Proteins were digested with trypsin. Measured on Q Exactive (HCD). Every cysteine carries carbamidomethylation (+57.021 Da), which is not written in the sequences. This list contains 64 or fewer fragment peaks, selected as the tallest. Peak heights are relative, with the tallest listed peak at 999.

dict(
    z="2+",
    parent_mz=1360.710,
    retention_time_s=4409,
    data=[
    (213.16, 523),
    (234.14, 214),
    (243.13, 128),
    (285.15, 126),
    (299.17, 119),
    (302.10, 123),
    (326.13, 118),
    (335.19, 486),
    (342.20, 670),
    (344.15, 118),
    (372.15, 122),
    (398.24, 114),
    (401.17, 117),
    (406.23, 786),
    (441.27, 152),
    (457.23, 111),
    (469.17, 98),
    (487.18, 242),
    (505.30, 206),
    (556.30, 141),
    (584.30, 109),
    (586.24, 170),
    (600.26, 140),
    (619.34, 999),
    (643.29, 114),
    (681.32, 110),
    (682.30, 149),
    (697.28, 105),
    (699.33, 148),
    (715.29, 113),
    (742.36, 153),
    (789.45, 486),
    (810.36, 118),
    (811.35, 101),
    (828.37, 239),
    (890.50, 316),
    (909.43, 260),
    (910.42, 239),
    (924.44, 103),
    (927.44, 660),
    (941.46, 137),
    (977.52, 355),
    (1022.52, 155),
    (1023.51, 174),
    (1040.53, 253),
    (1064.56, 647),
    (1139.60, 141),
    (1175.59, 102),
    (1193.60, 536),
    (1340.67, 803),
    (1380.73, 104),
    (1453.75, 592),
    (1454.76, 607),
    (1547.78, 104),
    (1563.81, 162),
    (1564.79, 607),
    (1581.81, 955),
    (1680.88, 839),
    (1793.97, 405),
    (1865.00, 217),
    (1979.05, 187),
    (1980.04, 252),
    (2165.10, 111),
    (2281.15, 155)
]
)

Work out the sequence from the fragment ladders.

The precursor, m/z 1360.710 with charge state 2+, has neutral mass 2719.405 Da.

y ions in order from the C-terminus, measured from water plus a proton (19.018):
y2 234.14: +215.12 = possibly K + S (order not shown)
y3 335.19: +101.05 = T
y4 406.23: +71.04 = A
y5 505.30: +99.07 = V
y6 619.34: +114.04 = N
y8 789.45: +170.11 = possibly A + V, or G + L/I (order not shown)
y9 890.50: +101.05 = T
y10 977.52: +87.02 = S
y11 1064.56: +87.04 = S
y12 1193.60: +129.04 = E
y13 1340.67: +147.07 = F
y14 1453.75: +113.08 = L/I
y15 1581.81: +128.06 = Q
y16 1680.88: +99.07 = V
y17 1793.97: +113.09 = L/I
y18 1865.00: +71.03 = A
y19 1979.05: +114.05 = N
y21 2165.10: +186.05 = possibly A + D, or E + G (order not shown)
Subtract the last y ion from the whole peptide (MH+): 555.31 = unidentified residues

b-ion series, N-terminus onward, starting at 1.007 (a proton):
b2 213.16: +212.15 = possibly L/I + V (order not shown)
b3 342.20: +129.04 = E
b4 441.27: +99.07 = V
b5 556.30: +115.03 = D
b? 742.36: +186.06 = possibly W, or A + D, or E + G (order not shown)
b? 927.44: +185.08 = possibly A + N, or G + Q (order not shown)
b? 1040.53: +113.09 = L/I
b? 1139.60: +99.07 = V
b? 1380.73: +241.13 = possibly L/I + Q (order not shown)

These singly charged ions give only part of the sequence: [gap 212.15]EVD[gap 186.06]NALVQLFESST[gap 170.11]NVAT[gap 215.12]. Each L may be isoleucine.

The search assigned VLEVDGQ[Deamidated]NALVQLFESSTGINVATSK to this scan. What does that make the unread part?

212.15 Da is VL, whose residues add up to 212.152.
186.06 Da is GQ[Deamidated], whose residues add up to 186.064.
170.11 Da is GI, whose residues add up to 170.106.
215.12 Da is SK, whose residues add up to 215.127.
Whole peptide: calculated 2719.392 Da, measured 2719.405.

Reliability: 95%
Fragment assignments: 234.14 is y2 +SK, 335.19 is y3 +T, 406.23 is y4 +A, 505.30 is y5 +V, 619.34 is y6 +N, 789.45 is y8 +GI, 890.50 is y9 +T, 977.52 is y10 +S, 1064.56 is y11 +S, 1193.60 is y12 +E, 1340.67 is y13 +F, 1453.75 is y14 +L, 1581.81 is y15 +Q, 1680.88 is y16 +V, 1793.97 is y17 +L, 1865.00 is y18 +A, 1979.05 is y19 +N, 2165.10 is y21 +GQ[Deamidated], 213.16 is b2 +VL, 342.20 is b3 +E, 441.27 is b4 +V, 556.30 is b5 +D, 742.36 is b7 +GQ[Deamidated], 927.44 is b9 +NA, 1040.53 is b10 +L, 1139.60 is b11 +V, 1380.73 is b13 +QL, 1175.59 is y12-H2O, 1563.81 is y15-H2O, 1564.79 is y15-NH3, 909.43 is b9-H2O, 910.42 is b9-NH3, 1022.52 is b10-H2O, 1023.51 is b10-NH3, 243.13 is internal-LE, 285.15 is internal-GIN, 299.17 is internal-NAL, 302.10 is internal-DGQ[Deamidated], 326.13 is internal-EVD-H2O, 344.15 is internal-EVD, 372.15 is internal-GQ[Deamidated]NA, 398.24 is internal-NALV, 401.17 is internal-EVDG, 457.23 is internal-LEVD, 1454.76 is y14 M+1, 1980.04 is y19 M+1